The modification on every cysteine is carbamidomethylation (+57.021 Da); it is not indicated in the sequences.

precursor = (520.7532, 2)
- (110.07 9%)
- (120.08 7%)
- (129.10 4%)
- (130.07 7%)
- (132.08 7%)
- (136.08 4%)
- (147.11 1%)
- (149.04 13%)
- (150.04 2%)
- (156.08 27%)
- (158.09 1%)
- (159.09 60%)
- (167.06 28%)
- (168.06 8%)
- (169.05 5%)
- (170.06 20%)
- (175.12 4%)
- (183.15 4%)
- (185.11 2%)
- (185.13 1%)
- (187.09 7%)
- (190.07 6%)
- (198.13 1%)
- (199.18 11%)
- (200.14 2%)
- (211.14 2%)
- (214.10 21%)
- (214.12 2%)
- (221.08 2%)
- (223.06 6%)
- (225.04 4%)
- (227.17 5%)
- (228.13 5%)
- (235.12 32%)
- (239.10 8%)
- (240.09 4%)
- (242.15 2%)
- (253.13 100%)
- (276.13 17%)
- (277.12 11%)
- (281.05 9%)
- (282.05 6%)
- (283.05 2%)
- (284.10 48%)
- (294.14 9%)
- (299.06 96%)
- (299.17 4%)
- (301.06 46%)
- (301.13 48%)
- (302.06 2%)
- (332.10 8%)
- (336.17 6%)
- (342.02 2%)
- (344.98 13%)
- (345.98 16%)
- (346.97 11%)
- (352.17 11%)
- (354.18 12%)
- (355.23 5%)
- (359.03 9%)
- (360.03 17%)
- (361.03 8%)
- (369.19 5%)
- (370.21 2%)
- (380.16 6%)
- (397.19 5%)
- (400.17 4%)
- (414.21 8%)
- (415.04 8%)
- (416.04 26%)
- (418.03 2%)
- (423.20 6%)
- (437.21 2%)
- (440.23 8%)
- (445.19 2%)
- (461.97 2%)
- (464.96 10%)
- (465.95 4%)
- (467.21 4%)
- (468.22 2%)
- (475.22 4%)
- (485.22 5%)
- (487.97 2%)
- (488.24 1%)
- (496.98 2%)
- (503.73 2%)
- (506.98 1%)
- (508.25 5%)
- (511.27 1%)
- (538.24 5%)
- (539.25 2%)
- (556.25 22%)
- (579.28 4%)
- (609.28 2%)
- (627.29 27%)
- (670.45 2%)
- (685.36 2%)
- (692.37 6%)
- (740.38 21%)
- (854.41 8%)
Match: WNLAAMTPH - 99%
Modifications: none; Formula: C47H69N13O12S; Error: +0.9 ppm; Explained intensity: 42%; Protein: G1/S-specific cyclin-D1 (CCND1, P24385); Position in protein: 150-158; Protein's organism: Homo sapiens
Assignments: 110.07 imm(H), 156.08 y1+, 159.09 imm(W), 235.12 y2-H2O+, 253.13 y2+, 284.10 b2-NH3+, 299.17 internal-NLA, 301.13 b2+, 336.17 y3-H2O+, 354.18 y3+, 370.21 internal-NLAA, 397.19 b3-NH3+, 414.21 b3+, 467.21 y4-H2O+, 468.22 b4-NH3+, 485.22 y4+, 538.24 y5-H2O+, 556.25 y5+, 609.28 y6-H2O+, 627.29 y6+, 740.38 y7+, 854.41 y8+

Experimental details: Species: Homo sapiens. Fragmentation = HCD.